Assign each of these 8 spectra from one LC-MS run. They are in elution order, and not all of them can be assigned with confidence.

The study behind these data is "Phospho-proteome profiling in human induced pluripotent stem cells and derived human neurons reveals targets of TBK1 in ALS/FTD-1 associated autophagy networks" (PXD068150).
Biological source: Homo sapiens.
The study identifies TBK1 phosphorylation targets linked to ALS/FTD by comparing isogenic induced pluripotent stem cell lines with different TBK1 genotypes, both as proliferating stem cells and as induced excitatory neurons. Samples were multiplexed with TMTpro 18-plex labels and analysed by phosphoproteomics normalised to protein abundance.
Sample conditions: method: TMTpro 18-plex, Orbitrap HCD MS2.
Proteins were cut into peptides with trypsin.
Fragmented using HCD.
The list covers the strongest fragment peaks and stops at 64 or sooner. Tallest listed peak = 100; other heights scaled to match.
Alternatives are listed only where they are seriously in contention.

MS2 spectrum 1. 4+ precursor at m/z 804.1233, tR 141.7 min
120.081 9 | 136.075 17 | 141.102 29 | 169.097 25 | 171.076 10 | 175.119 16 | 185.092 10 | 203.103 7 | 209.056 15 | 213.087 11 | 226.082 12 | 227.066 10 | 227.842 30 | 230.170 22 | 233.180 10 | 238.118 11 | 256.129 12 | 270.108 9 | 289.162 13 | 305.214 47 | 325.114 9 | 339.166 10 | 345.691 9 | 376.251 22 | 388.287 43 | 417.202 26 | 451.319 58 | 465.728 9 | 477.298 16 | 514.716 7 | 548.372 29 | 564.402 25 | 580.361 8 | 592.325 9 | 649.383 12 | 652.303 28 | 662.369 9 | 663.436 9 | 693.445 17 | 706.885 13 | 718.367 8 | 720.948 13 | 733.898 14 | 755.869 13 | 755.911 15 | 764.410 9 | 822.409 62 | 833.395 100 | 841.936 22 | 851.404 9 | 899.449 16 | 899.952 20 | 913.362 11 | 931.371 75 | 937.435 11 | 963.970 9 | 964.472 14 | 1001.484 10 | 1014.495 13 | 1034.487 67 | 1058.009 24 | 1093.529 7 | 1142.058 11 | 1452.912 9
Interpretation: [+304.2071]-ATDS[+79.9663]GDPASTEDSEK[+304.2071]PDGISFENR [high]
Precursor error: -0.1 ppm; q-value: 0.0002
Annotation: 120.081 [imm(F)] | 141.102 [internal PA-CO] | 169.097 [internal PA] | 175.119 [y1] | 185.092 [internal DP-CO] | 213.087 [internal DP] | 238.118 [internal PAS-H2O] | 256.129 [internal PAS] | 270.108 [internal GDP] | 289.162 [y2] | 305.214 [whole tag] | 376.251 [b1] | 477.298 [b2] | 592.325 [b3] | 649.383 [internal SEK[+304.2071]] | 652.303 [y5] | 718.367 [b5-H3PO4] | 733.898 [y10²⁺] | 764.410 [internal DSEK[+304.2071]] | 822.409 [y7] | 833.395 [b6-H3PO4] | 841.936 [y12²⁺] | 899.449 [y13²⁺] | 899.952 [y13²⁺ isotope] | 913.362 [b6-H2O] | 931.371 [b6] | 937.435 [y8] | 963.970 [y14²⁺] | 964.472 [y14²⁺ isotope] | 1001.484 [b8-H3PO4] | 1014.495 [y15²⁺] | 1034.487 [y9] | 1058.009 [y16²⁺] | 1093.529 [y17²⁺] | 1142.058 [y18²⁺]

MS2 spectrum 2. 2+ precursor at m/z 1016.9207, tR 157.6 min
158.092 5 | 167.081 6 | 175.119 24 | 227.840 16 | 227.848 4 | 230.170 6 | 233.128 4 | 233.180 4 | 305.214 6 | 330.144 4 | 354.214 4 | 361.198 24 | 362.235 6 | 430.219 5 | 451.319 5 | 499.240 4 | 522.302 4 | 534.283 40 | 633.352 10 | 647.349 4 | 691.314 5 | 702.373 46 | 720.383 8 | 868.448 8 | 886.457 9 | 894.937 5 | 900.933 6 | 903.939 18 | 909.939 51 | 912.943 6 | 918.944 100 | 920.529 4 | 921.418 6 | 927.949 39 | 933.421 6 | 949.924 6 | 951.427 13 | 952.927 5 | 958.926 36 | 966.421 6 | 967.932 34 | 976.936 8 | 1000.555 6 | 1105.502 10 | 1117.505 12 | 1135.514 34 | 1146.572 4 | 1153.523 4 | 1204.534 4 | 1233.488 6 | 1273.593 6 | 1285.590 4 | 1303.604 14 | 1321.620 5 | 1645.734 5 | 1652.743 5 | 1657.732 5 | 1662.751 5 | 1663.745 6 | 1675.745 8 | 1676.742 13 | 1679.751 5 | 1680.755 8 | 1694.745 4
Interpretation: [+304.2071]-GGDVS[+79.9663]PSPYSSSS[+79.9663]WR [medium]; [+304.2071]-GGDVS[+79.9663]PSPYSSS[+79.9663]SWR [very low]; [+304.2071]-GGDVS[+79.9663]PSPYSS[+79.9663]SSWR [very low]; [+304.2071]-GGDVS[+79.9663]PSPYS[+79.9663]SSSWR [very low]
The doubt is over which residue is modified.
Annotation, assuming the first: 158.092 [y1-NH3] | 175.119 [y1] | 305.214 [whole tag] | 361.198 [y2] | 362.235 [b1] | 430.219 [y3-H3PO4] | 534.283 [b3] | 633.352 [b4] | 691.314 [y6-H3PO4] | 702.373 [b5-H3PO4] | 886.457 [b7-H3PO4] | 951.427 [y8-H3PO4] | 966.421 [b7-H2O] | 967.932 [parent-H3PO4²⁺] | 1135.514 [y10-H3PO4] | 1146.572 [b9-H3PO4] | 1233.488 [y10]

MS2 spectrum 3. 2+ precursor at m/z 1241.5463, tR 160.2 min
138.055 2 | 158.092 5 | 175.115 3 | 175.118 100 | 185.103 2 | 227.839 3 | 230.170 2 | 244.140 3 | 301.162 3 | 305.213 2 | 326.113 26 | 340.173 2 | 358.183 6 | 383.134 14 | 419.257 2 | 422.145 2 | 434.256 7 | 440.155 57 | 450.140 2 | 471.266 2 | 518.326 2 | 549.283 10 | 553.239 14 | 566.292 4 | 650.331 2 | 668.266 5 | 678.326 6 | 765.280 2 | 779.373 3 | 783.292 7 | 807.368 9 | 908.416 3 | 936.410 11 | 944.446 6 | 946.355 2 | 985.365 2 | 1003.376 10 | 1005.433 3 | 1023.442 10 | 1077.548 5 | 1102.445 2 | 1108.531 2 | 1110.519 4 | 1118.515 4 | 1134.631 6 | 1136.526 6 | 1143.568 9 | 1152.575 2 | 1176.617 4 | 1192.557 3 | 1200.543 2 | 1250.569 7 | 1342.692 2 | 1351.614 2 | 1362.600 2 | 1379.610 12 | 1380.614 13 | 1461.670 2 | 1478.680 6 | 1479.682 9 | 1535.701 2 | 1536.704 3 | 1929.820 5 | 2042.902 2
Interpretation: [+304.2071]-NVSAGTQDVPS[+79.9663]PPS[+79.9663]DYVER [fairly high]
Precursor error: -0.3 ppm; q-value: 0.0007
Annotation: 158.092 [y1-NH3] | 175.118 [y1] | 305.213 [whole tag] | 419.257 [b1] | 518.326 [b2] | 566.292 [y4] | 944.446 [y8-H3PO4] | 1077.548 [b8] | 1176.617 [b9] | 1192.557 [parent-H3PO4²⁺] | 1342.692 [b11-H3PO4]

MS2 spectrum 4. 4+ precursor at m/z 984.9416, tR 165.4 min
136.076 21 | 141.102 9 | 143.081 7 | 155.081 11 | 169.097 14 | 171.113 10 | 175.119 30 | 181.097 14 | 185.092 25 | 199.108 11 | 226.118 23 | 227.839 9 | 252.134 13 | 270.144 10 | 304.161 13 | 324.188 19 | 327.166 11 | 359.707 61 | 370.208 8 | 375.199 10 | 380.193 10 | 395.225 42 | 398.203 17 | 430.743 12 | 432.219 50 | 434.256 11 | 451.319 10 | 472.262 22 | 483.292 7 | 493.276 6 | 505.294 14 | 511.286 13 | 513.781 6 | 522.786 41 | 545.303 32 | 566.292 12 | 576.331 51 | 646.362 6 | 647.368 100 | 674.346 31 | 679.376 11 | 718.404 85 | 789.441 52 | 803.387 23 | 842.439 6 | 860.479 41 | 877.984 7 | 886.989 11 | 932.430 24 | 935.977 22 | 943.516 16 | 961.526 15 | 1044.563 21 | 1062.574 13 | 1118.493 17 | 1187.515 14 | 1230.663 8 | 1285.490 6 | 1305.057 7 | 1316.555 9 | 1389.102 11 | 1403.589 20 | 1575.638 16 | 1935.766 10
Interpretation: [+304.2071]-EAAAAAATTPAPTAGALYSGSEGDSES[+79.9663]GEEEELGAER [high]
Precursor error: -0.5 ppm; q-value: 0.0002
Annotation: 136.076 [imm(Y)] | 141.102 [internal PA-CO] | 143.081 [internal AA] | 169.097 [internal PA] | 171.113 [internal LG] | 175.119 [y1] | 181.097 [internal TP-H2O] | 199.108 [internal TP] | 252.134 [internal TPA-H2O] | 270.144 [internal TPA] | 304.161 [y2] | 327.166 [internal PTAG] | 375.199 [y3] | 398.203 [internal PTAGA] | 432.219 [y4] | 434.256 [b1] | 505.294 [b2] | 511.286 [internal PTAGAL] | 545.303 [y5] | 576.331 [b3] | 647.368 [b4] | 674.346 [y6] | 718.404 [b5] | 789.441 [b6] | 803.387 [y7] | 860.479 [b7] | 932.430 [y8] | 943.516 [b8-H2O] | 961.526 [b8] | 1044.563 [b9-H2O] | 1062.574 [b9] | 1118.493 [y10] | 1187.515 [y11-H3PO4] | 1230.663 [b11] | 1285.490 [y11] | 1305.057 [y26-H3PO4²⁺] | 1316.555 [y12-H3PO4] | 1389.102 [y28-H3PO4²⁺] | 1403.589 [y13-H3PO4] | 1575.638 [y15-H3PO4] | 1935.766 [y19-H3PO4]

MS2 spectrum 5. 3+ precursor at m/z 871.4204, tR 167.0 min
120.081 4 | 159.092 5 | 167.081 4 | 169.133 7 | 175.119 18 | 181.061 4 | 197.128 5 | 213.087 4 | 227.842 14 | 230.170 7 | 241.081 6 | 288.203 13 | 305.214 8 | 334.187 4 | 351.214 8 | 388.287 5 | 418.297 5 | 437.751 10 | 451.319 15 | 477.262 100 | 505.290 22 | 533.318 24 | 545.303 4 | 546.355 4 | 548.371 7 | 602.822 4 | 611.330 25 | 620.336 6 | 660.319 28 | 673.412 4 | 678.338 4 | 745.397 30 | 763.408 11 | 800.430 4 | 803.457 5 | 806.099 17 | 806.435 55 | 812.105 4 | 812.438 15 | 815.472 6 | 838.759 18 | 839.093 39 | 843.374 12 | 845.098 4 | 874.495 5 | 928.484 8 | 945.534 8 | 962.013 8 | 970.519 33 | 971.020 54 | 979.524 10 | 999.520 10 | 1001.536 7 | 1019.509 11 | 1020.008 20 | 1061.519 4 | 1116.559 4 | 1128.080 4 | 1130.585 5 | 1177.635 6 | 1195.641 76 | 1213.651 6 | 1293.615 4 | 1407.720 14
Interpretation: [+304.2071]-GDPPRLS[+79.9663]PDPVAGSAVS[+79.9663]QELR [medium]; [+304.2071]-GDPPRLS[+79.9663]PDPVAGS[+79.9663]AVSQELR [very low]
The doubt is over which residue is modified.
Annotation, assuming the first: 175.119 [y1] | 288.203 [y2] | 305.214 [whole tag] | 351.214 [internal PPR] | 477.262 [b2] | 505.290 [b7-H3PO4²⁺] | 545.303 [y4] | 611.330 [b9-H3PO4²⁺] | 660.319 [b9²⁺] | 838.759 [parent-H3PO4³⁺] | 839.093 [parent-H3PO4³⁺ isotope] | 928.484 [y9-H3PO4] | 999.520 [y10-H3PO4] | 1019.509 [y19-H3PO4²⁺] | 1020.008 [y19-H3PO4²⁺ isotope] | 1195.641 [y12-H3PO4] | 1293.615 [y12] | 1407.720 [y14-H3PO4]

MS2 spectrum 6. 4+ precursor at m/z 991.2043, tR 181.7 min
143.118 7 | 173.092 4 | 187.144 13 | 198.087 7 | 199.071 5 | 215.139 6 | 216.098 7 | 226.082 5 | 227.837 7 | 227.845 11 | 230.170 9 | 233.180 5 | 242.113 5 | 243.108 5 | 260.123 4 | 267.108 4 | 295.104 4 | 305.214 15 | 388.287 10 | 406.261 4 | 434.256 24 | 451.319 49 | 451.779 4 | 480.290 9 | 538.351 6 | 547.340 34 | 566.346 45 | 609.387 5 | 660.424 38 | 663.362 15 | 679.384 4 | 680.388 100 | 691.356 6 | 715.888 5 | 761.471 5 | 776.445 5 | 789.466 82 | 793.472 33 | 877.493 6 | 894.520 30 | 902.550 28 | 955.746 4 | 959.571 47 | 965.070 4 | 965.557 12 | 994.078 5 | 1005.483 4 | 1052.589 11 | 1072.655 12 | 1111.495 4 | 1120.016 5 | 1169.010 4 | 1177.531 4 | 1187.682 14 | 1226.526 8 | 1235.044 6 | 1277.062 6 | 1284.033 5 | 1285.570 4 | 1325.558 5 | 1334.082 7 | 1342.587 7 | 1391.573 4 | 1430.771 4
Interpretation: [+304.2071]-ELLELGIDNEDS[+79.9663]EHENDDDTNQSATLNDK[+304.2071] [high]
Precursor error: -0.0 ppm; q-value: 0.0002
Annotation: 173.092 [internal AT] | 187.144 [internal TL-CO] | 198.087 [internal TN-H2O] | 215.139 [internal TL] | 216.098 [internal TN] | 242.113 [internal SAT-H2O] | 243.108 [internal NQ] | 260.123 [internal SAT] | 267.108 [internal EH] | 305.214 [whole tag] | 406.261 [a1] | 434.256 [b1] | 451.319 [y1] | 547.340 [b2] | 566.346 [y2] | 660.424 [b3] | 663.362 [y3-NH3] | 680.388 [y3] | 761.471 [a4] | 776.445 [y4-NH3] | 789.466 [b4] | 793.472 [y4] | 877.493 [y5-NH3] | 894.520 [y5] | 902.550 [b5] | 959.571 [b6] | 965.557 [y6] | 1005.483 [b15-H3PO4²⁺] | 1052.589 [y7] | 1072.655 [b7] | 1111.495 [b16²⁺] | 1120.016 [b17-H3PO4²⁺] | 1169.010 [b17²⁺] | 1177.531 [b18-H3PO4²⁺] | 1187.682 [b8] | 1226.526 [b18²⁺] | 1235.044 [b19-H3PO4²⁺] | 1284.033 [b19²⁺] | 1285.570 [b20-H3PO4²⁺] | 1325.558 [b20-H2O²⁺] | 1342.587 [b21-H3PO4²⁺] | 1391.573 [b21²⁺] | 1430.771 [b10]

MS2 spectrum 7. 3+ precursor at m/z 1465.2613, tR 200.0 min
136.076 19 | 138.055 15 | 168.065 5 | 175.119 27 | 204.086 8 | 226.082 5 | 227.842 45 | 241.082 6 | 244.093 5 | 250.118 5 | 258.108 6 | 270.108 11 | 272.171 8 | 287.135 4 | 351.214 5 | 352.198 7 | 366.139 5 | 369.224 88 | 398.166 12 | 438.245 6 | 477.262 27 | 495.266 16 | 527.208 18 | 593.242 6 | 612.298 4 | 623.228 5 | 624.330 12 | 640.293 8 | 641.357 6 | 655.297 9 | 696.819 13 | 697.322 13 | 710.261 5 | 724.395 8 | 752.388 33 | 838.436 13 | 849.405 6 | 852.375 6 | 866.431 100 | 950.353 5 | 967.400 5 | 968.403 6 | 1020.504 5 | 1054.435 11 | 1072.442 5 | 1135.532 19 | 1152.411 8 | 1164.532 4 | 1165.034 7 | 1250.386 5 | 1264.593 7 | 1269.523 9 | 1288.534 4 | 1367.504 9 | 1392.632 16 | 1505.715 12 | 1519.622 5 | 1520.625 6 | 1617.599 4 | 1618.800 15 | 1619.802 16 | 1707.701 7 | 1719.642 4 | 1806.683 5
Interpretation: [+304.2071]-GDFQNPGDQELLSSEENYYSTSYSQSDS[+79.9663]QC[+57.0215]GS[+79.9663]PPR [fairly high]
Precursor error: -0.4 ppm; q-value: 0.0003
Annotation: 136.076 [imm(Y)] | 175.119 [y1] | 244.093 [internal DQ] | 258.108 [internal QE] | 270.108 [internal PGD] | 272.171 [y2] | 351.214 [y3-H2O] | 352.198 [y3-NH3] | 369.224 [y3] | 398.166 [internal PGDQ] | 438.245 [y4-H3PO4] | 477.262 [b2] | 495.266 [y5-H3PO4] | 527.208 [internal PGDQE] | 593.242 [y5] | 624.330 [b3] | 640.293 [internal PGDQEL] | 655.297 [y6-H3PO4] | 724.395 [a4] | 752.388 [b4] | 838.436 [a5] | 849.405 [b5-NH3] | 866.431 [b5] | 950.353 [y8-H3PO4] | 1020.504 [b7] | 1135.532 [b8] | 1152.411 [y10-H3PO4] | 1250.386 [y10] | 1367.504 [y12-H3PO4] | 1392.632 [b10] | 1505.715 [b11] | 1617.599 [y14-H3PO4] | 1618.800 [b12] | 1619.802 [b12 isotope]

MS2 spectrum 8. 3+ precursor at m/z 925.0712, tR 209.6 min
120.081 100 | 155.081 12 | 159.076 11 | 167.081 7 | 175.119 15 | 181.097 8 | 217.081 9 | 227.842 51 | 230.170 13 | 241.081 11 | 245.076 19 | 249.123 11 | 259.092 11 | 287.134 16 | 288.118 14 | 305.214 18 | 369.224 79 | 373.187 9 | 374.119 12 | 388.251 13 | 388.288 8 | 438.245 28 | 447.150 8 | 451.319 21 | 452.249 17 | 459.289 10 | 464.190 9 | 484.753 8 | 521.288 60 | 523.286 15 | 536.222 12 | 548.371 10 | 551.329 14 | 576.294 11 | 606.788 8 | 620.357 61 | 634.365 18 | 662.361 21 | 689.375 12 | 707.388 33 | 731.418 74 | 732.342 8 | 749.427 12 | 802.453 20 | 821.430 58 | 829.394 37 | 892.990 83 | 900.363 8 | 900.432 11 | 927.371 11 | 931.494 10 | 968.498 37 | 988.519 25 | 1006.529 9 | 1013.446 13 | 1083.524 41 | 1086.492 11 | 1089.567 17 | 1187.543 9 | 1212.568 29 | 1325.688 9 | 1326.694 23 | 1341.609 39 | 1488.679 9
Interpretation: [+304.2071]-TDVSNFDEEFTGEAPT[+79.9663]LS[+79.9663]PPR [high]
Precursor error: +0.9 ppm; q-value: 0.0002
Annotation: 120.081 [imm(F)] | 159.076 [internal TG] | 175.119 [y1] | 217.081 [internal DE-CO] | 241.081 [internal EE-H2O] | 245.076 [internal DE] | 249.123 [internal FT] | 259.092 [internal EE] | 288.118 [internal TGE] | 305.214 [whole tag] | 369.224 [y3] | 374.119 [internal DEE] | 438.245 [y4-H3PO4] | 464.190 [y7²⁺] | 521.288 [b2] | 536.222 [y4] | 551.329 [y5-H3PO4] | 620.357 [b3] | 689.375 [b4-H2O] | 707.388 [b4] | 732.342 [y6-H3PO4] | 821.430 [b5] | 829.394 [y7-H3PO4] | 900.432 [y8-H3PO4] | 927.371 [y7] | 968.498 [b6] | 1083.524 [b7] | 1086.492 [y10-H3PO4] | 1187.543 [y11-H3PO4] | 1212.568 [b8] | 1341.609 [b9] | 1488.679 [b10]